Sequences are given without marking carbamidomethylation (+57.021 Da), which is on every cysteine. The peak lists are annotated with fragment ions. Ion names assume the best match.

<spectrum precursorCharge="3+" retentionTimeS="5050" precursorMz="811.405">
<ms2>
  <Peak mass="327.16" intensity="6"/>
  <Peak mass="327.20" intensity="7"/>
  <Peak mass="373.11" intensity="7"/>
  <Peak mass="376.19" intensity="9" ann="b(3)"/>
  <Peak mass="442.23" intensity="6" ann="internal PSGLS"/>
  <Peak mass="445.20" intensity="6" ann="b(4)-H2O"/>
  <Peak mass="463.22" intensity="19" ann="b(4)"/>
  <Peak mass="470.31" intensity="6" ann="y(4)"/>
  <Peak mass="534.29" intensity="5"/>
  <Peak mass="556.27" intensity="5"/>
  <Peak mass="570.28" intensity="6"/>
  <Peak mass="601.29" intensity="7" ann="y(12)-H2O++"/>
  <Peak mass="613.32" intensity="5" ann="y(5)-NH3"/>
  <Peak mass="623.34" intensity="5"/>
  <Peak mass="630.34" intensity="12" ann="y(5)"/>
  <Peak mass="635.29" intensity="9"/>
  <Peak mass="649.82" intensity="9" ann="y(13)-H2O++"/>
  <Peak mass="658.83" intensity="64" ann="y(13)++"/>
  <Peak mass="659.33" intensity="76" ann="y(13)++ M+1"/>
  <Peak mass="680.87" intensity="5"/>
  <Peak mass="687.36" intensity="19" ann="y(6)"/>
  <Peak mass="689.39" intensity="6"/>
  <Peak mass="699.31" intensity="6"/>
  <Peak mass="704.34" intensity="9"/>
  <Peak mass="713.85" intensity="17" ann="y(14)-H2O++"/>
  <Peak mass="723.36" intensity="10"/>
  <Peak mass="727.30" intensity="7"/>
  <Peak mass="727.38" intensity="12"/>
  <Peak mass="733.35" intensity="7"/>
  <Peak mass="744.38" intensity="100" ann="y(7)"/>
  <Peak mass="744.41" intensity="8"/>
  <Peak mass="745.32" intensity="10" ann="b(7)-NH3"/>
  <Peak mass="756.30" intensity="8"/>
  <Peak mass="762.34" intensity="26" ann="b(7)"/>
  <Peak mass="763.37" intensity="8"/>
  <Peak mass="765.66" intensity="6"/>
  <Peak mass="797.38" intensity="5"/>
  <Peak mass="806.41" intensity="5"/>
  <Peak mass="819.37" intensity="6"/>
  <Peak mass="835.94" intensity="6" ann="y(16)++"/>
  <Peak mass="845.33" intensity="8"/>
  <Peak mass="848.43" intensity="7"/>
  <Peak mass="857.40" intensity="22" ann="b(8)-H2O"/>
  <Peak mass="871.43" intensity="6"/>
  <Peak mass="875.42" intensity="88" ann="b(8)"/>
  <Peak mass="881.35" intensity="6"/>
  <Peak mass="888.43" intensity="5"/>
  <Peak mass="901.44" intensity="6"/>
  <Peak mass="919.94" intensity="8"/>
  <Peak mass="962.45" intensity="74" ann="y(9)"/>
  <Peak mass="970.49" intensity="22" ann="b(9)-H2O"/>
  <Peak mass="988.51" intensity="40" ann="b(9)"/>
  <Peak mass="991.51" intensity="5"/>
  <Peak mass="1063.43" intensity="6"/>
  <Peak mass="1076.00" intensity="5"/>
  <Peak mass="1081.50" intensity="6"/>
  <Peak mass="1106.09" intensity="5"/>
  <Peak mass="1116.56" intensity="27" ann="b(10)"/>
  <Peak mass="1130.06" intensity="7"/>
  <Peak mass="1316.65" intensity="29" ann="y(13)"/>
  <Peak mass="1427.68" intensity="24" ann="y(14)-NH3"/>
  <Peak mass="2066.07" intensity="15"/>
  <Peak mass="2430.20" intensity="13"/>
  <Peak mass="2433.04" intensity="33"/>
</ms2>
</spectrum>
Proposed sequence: DLFSNGQLIQPSGLSMGGCPVVR - 0.99
Elemental formula: C104H170N30O33S2 | Explained intensity: 70% | Bonds covered: 11 of 22 | Residues the ladder does not order: D1-F3, N5-Q7, P11-L14, S15-M16, P20-R23

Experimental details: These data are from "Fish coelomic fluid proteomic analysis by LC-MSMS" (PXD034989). The proteins underwent trypsin digestion. Tandem mass spectra were obtained on timsTOF Pro.